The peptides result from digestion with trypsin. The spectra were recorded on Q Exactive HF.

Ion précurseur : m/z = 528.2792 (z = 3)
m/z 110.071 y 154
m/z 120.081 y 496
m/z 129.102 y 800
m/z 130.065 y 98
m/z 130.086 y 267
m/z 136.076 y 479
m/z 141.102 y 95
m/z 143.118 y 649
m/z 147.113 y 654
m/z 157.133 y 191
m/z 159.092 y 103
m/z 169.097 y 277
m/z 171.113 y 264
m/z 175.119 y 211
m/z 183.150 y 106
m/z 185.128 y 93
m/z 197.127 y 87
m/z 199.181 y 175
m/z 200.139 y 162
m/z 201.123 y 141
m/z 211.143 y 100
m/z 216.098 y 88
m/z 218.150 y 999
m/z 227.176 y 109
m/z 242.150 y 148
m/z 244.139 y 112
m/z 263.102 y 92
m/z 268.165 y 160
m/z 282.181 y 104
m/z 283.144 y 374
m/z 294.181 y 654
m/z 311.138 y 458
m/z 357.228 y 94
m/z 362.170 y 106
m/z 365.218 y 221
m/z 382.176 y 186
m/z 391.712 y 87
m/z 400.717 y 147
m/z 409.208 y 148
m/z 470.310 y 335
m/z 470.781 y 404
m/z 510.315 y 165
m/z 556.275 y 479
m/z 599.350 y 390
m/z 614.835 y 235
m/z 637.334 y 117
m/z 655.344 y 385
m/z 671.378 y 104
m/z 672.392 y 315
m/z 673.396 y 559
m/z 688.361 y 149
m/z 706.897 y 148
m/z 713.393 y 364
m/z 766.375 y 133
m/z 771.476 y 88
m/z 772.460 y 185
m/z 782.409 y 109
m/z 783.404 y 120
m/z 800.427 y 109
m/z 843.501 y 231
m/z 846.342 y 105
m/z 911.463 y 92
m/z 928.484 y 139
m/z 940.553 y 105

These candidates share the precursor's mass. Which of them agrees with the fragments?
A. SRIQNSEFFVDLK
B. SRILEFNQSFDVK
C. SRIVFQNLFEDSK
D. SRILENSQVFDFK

Option D.

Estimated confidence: 0.99
Peak identities: 120.081 imm F, 129.102 y1-H2O, 130.086 y1-NH3, 147.113 y1, 244.139 b2, 294.181 y2, 357.228 b3, 362.170 VFD internal, 391.712 b7-H2O^2+, 400.717 b7^2+, 409.208 y3, 470.310 b4, 556.275 y4, 599.350 b5, 637.334 y5-H2O, 655.344 y5, 713.393 b6, 766.375 y6-NH3, 782.409 b7-H2O, 783.404 y6, 800.427 b7, 911.463 b8-NH3, 928.484 b8